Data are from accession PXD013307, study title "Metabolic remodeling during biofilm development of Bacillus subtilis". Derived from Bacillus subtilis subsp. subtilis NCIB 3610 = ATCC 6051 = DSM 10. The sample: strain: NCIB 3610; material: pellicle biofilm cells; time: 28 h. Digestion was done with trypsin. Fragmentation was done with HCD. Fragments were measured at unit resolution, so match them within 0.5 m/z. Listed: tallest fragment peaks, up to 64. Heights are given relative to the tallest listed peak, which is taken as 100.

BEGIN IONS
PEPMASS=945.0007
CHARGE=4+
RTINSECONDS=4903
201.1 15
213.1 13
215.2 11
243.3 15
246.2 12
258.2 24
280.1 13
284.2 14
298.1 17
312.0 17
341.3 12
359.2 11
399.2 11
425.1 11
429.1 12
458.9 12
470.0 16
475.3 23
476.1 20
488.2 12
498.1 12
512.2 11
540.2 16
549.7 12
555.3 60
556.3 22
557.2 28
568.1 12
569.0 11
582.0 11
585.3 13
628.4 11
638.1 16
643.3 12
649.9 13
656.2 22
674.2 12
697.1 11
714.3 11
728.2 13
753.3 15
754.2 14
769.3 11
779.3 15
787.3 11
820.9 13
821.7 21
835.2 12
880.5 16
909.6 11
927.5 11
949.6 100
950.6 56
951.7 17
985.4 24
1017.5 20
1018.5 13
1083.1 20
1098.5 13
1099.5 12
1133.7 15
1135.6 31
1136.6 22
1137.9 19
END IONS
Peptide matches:
  SAVTESVLESIISPVTMSEFLEEYWPVK(but)PLVAR (0.90)
Mods: butyrylation on K28
Calculated mass: 3775.9634 Da
Share of listed intensity explained: 43%
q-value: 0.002
Measured neutral mass: 3775.974 Da
Stretches of unproven order: S1-V3, S6-V7, E9-Y24, P26-V27, P29-V31, A32-R33
Explained peaks: 246.2 y2, 555.3 y5, 753.3 y6, 949.6 y8, 1135.6 y9, 258.2 b3, 359.2 b4, 488.2 b5, 674.2 b7, 787.3 b8, 557.2 b6-H2O, 656.2 b7-H2O, 769.3 b8-H2O, 985.4 b10-H2O, 1098.5 b11-H2O, 556.3 y5 13C, 950.6 y8 13C, 1136.6 y9 13C